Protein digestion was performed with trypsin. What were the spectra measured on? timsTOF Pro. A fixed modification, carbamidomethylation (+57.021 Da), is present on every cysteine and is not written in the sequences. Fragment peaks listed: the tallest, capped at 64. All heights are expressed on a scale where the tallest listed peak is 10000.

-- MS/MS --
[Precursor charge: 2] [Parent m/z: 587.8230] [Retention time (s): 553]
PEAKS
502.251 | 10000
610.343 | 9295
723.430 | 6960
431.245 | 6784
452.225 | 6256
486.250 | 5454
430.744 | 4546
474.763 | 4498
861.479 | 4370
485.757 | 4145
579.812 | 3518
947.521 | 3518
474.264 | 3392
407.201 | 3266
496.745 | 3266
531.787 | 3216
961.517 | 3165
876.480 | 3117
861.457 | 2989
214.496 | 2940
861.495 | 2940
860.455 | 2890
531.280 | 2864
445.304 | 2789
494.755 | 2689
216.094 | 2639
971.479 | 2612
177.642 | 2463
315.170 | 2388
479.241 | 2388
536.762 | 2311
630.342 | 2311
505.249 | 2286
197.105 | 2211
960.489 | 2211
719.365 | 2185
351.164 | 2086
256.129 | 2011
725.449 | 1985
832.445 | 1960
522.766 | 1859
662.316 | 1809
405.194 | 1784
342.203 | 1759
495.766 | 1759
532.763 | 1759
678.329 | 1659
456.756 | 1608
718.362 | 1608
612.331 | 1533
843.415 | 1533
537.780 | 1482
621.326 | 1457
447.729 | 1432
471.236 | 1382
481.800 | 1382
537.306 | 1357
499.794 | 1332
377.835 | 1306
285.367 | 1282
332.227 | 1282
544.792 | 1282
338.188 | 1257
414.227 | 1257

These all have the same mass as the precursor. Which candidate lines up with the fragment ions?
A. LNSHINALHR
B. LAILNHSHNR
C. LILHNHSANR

Chosen: A (LNSHINALHR).

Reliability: 98%
Interpreted peaks:
mz,ion
315.17,b3
430.74,y7^2
452.23,b4
474.26,y8^2
522.77,y9-NH3^2
531.28,y9^2
610.34,y5
662.32,b6-NH3
723.43,y6
947.52,y8